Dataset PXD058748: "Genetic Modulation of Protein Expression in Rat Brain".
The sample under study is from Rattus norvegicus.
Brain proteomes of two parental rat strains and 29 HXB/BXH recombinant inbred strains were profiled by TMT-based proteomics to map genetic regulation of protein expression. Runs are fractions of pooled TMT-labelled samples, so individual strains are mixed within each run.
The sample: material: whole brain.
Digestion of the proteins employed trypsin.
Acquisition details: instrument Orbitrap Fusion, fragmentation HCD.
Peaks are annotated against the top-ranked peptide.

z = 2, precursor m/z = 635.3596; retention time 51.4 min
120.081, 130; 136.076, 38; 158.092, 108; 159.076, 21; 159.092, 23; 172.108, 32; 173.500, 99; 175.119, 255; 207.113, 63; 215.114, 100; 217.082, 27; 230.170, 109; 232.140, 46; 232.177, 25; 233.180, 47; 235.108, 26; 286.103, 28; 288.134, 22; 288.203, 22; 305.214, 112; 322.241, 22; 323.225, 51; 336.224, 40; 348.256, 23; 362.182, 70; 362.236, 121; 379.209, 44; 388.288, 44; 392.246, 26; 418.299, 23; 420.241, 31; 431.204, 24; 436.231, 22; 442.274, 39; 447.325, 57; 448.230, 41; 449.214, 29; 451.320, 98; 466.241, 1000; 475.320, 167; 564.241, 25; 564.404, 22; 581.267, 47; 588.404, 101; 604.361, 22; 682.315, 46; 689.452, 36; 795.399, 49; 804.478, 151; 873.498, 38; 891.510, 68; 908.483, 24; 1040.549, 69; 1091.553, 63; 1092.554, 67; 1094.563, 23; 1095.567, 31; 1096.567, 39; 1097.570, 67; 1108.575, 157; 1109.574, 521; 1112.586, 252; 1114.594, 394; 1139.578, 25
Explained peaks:
y1 175.12
y2 232.14
y3 379.21
y4 466.24
y5 581.27
y6 682.32
y7 795.40
y8 908.48
b1 362.24
b2 475.32
b3 588.40
b4 689.45
b5 804.48
b6 891.51
y1-NH3 158.09
y2-NH3 215.11
y3-NH3 362.18
y4-H2O 448.23
y4-NH3 449.21
y5-NH3 564.24
b6-H2O 873.50
a2 447.33
internal-SF-CO 207.11
internal-TD 217.08
internal-SF 235.11
immonium F 120.08
intact tag 305.21
Hits: {"(tmtpro)-GIITDSFGR": "80%", "(tmtpro)-GILTDSFGR": "15%"}
Leucine and isoleucine cannot be told apart here.